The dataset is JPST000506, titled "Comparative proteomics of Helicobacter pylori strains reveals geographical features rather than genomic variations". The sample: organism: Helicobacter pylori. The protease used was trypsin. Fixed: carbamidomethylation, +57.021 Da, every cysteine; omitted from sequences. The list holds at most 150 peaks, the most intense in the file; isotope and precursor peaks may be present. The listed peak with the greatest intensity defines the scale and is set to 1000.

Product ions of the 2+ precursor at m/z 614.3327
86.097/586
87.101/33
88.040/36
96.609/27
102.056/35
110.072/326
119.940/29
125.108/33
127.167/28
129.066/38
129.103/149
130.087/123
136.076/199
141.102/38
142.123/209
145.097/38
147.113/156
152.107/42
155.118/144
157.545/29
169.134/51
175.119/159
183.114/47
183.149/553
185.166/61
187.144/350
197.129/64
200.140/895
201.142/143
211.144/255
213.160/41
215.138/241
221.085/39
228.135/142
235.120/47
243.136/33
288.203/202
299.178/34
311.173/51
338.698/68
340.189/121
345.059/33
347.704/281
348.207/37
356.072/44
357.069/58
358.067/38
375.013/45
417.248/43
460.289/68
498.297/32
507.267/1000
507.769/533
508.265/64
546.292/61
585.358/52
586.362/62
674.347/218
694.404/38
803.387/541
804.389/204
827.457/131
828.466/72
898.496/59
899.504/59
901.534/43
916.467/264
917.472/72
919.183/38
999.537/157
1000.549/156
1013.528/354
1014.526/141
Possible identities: {"LTPLEQEELR": "99%"}
Mods: none; Elemental formula: C53H90N14O19; Precursor mass error: +0.1 ppm; Intensity explained: 56%; Backbone bonds with an ion: 8 of 9; Protein: Protein translocase subunit SecD (secD, O26074); Taxon: Helicobacter pylori; Precursor neutral mass: 1226.651 Da
Peak identities: 507.267 = y8++ | 86.097 = imm. L/I | 183.149 = internal PL-CO | 803.387 = y6+ | 507.769 = y8++ iso1 | 1013.528 = y8+ | 187.144 = a2+ | 916.467 = y7+ | 211.144 = internal PL | 215.138 = b2+ | 674.347 = y5+ | 804.389 = y6+ iso1 | 288.203 = y2+ | 175.119 = y1+ | 1014.526 = y8+ iso1 | 340.189 = internal PLE | 917.472 = y7+ iso1 | 197.129 = b2-H2O+ | 546.292 = y4+ | 417.248 = y3+ | 102.056 = imm. E | 243.136 = internal LE | 87.101 = imm. L/I iso1